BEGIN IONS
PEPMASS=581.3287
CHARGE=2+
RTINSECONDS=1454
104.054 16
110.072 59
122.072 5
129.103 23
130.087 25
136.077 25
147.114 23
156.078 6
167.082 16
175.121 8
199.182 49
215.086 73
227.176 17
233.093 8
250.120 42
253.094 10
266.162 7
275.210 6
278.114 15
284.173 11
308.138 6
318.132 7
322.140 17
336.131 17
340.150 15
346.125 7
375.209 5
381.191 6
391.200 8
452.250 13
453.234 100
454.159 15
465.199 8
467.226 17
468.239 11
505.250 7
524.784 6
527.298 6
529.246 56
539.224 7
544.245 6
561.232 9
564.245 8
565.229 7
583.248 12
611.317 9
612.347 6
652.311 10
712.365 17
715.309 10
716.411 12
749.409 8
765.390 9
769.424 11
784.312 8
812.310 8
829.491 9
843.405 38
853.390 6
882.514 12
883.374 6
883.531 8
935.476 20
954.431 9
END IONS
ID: LIADHSQIHK [90%]
Modifications: none | Calculated mass: 1160.6302 Da | Mass error: +10.9 ppm | Cleavages seen: 7 of 9 | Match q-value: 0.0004 | From protein: Hgt17p (HGT17, A0A1D8PL74) | Taxon: Candida albicans | Measured neutral mass: 1160.643 Da | Residues the ladder does not order: A3-D4, S6-Q7
Labelled peaks: 110.072 imm H | 199.182 a2 | 130.087 y1-NH3 | 129.103 y1-H2O | 147.114 y1 | 935.476 y8 | 227.176 b2 | 284.173 y2 | 468.239 y8++ | 765.390 b7 | 749.409 y6 | 266.162 y2-H2O | 524.784 y9++ | 612.347 y5 | 375.209 y6++
Probably mixed in: NYIIEHDKK [z=2] - 275.210 y2 | 278.114 b2 | 391.200 b3 | 527.298 y4 | 769.424 y6 | 882.514 y7

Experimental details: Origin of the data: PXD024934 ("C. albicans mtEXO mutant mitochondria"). The sample was obtained from Candida albicans. Isolated mitochondria; filter-aided sample preparation with trypsin digestion on 30 kDa spin filters; LC-MS/MS on an LTQ Orbitrap Elite. Sample details: material: isolated mitochondria; extract: FASP trypsin digest. The protein sample was treated with trypsin for digestion. The spectra come from LTQ Orbitrap Elite, and fragmentation was by HCD.